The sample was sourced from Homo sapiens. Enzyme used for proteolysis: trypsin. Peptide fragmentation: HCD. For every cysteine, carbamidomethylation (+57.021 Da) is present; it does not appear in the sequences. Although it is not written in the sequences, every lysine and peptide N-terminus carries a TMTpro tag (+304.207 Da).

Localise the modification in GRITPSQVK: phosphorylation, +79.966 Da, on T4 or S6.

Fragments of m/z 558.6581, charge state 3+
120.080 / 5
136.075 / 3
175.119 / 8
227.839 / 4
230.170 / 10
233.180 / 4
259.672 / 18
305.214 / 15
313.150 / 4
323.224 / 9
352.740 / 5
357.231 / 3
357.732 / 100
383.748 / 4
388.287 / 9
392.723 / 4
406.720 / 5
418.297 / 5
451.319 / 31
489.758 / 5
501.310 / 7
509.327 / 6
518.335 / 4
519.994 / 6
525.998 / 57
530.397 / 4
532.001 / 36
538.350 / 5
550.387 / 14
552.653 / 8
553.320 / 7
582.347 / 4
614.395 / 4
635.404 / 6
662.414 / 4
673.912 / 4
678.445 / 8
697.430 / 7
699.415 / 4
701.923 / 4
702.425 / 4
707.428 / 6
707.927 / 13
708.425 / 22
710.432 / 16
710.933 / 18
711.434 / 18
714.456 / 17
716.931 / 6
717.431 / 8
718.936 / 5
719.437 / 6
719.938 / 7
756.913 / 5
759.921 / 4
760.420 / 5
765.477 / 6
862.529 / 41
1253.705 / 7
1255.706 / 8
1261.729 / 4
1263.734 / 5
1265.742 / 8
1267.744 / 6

A fit to b(4)²⁺ at 406.720, y(4) at 765.477 and y(5) at 862.529 is obtained with T4 and not with S6. Site assignment: T4 (GRIT[+79.9663]PSQVK).

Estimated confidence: near certain
Fragment ions: y(1) = 451.319, y(2) = 550.387, y(3) = 678.445, y(4) = 765.477, y(5) = 862.529, b(2) = 518.335, b(2)²⁺ = 259.672, b(4)²⁺ = 406.720, b(2)-NH3 = 501.310, b(3)-NH3 = 614.395, b(4)-H3PO4 = 714.456, b(4)-H3PO4²⁺ = 357.732, b(6)-H2O²⁺ = 489.758, p-H3PO4³⁺ = 525.998, p-H2O³⁺ = 552.653, int(PSQ) = 313.150, whole tag = 305.214